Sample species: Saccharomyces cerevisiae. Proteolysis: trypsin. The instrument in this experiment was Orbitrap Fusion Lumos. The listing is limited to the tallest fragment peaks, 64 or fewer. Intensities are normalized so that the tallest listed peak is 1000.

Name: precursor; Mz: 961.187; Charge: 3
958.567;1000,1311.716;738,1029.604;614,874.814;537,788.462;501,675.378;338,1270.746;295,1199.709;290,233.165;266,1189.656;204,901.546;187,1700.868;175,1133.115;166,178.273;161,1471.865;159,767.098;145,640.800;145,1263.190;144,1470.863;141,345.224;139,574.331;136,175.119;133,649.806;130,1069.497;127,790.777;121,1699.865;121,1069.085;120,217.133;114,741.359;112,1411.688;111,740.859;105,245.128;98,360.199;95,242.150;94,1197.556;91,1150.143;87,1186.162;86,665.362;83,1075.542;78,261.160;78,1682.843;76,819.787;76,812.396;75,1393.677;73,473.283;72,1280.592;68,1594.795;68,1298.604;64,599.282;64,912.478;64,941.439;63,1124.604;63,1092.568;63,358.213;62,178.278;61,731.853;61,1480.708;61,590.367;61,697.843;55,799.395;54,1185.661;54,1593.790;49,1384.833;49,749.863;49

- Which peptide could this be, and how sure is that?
    SVLHEVM(+15.99)EQQTISIAK(+42.01)AGIITTLNAR | 90%

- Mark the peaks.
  {"175.12": "y(1)", "360.20": "y(3)", "473.28": "y(4)", "574.33": "y(5)", "675.38": "y(6)", "788.46": "y(7)", "901.55": "y(8)", "958.57": "y(9)", "1029.60": "y(10)", "1199.71": "y(11)", "1270.75": "y(12)", "1470.86": "y(14)", "665.36": "b(6)", "812.40": "b(7)", "941.44": "b(8)", "1069.50": "b(9)", "1197.56": "b(10)", "599.28": "b(10)^2", "1298.60": "b(11)", "649.81": "b(11)^2", "1411.69": "b(12)", "749.86": "b(13)^2", "1682.84": "b(15)", "1280.59": "b(11)-H2O", "640.80": "b(11)-H2O^2", "1393.68": "b(12)-H2O", "1480.71": "b(13)-H2O", "740.86": "b(13)-H2O^2", "1593.79": "b(14)-H2O", "242.15": "internal AK(+42.01)", "741.36": "b(13)-H2O^2 M+1", "1471.87": "y(14) M+1", "1594.80": "b(14)-H2O M+1"}

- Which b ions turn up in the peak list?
  b6, b7, b8, b9, b10, b11, b12, b13 and b15.

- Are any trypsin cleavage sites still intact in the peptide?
  No missed cleavages.